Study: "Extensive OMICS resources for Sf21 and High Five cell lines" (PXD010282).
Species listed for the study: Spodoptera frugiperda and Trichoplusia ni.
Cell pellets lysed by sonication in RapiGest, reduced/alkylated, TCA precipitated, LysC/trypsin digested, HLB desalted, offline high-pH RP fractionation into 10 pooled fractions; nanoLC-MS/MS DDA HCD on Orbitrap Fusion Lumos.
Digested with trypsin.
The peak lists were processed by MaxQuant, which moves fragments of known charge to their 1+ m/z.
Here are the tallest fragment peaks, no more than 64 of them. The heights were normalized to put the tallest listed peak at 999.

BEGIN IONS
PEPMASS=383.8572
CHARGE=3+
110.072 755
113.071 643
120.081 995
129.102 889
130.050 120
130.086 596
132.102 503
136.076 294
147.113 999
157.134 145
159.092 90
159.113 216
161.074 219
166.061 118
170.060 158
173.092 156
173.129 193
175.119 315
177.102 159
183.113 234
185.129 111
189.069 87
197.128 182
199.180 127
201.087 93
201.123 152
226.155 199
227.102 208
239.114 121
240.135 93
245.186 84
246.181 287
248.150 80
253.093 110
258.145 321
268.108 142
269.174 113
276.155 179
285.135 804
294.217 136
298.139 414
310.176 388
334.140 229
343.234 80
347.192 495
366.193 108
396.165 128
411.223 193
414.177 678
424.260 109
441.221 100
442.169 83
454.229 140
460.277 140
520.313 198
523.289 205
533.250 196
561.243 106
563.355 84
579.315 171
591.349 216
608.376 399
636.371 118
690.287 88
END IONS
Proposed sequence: FHEFEIAEK
Assignment confidence: 99%
Modified residues: none
Formula: C54H76N12O16
Error: -0.4 ppm
Explained intensity: 45%
Precursor neutral mass: 1148.550 Da
Order not fixed by the main ion series: F1-H2
Marked peaks: 110.072 [H immonium], 120.081 [F immonium], 129.102 [y1-H2O], 130.086 [y1-NH3], 147.113 [y1], 258.145 [y2-H2O], 276.155 [y2], 285.135 [b2], 347.192 [y3], 396.165 [b3-H2O], 414.177 [b3], 460.277 [y4], 533.250 [a4], 561.243 [b4], 690.287 [b5]